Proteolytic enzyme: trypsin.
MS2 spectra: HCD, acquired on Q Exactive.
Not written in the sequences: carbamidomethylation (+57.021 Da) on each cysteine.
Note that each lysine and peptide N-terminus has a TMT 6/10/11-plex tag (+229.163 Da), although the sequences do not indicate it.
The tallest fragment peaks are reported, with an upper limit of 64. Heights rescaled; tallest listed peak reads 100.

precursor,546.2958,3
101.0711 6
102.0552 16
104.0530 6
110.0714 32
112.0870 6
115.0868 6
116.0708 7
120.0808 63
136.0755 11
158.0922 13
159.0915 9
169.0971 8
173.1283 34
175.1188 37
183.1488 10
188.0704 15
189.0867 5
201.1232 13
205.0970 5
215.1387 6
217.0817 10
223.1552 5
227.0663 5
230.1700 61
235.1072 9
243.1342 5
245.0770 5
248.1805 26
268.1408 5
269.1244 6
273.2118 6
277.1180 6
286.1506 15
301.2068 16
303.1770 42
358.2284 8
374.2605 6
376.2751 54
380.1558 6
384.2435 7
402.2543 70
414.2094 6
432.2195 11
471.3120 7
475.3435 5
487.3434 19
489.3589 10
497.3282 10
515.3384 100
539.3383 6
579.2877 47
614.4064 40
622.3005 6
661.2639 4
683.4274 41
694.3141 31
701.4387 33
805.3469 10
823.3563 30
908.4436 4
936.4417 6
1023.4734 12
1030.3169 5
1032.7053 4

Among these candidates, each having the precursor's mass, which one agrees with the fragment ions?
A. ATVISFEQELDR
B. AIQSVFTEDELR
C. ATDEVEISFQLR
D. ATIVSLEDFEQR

ATIVSLEDFEQR, option D. In terms of matched b and y ions, the counts are 7 for A, 2 for B, 3 for C and 13 for D.

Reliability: confident
Fragment annotation: Imm-Q (101.0711); Imm-E (102.0552); Imm-R-NH3 (112.0870); Imm-F (120.0808); y_1-NH3 (158.0922); SL-CO internal (173.1283); y_1 (175.1188); SL internal (201.1232); TI internal (215.1387); ED-CO internal (217.0817); ED-H2O internal (227.0663); tag ion (230.1700); LE internal (243.1342); ED internal (245.0770); a_1 (273.2118); FE internal (277.1180); y_2-NH3 (286.1506); b_1 (301.2068); y_2 (303.1770); a_2 (374.2605); b_2-H2O (384.2435); b_2 (402.2543); y_3-H2O (414.2094); y_3 (432.2195); a_3 (487.3434); b_3-H2O (497.3282); b_3 (515.3384); y_4 (579.2877); b_4 (614.4064); b_5-H2O (683.4274); y_5 (694.3141); b_5 (701.4387); y_6-H2O (805.3469); y_6 (823.3563); y_7 (936.4417); y_8 (1023.4734)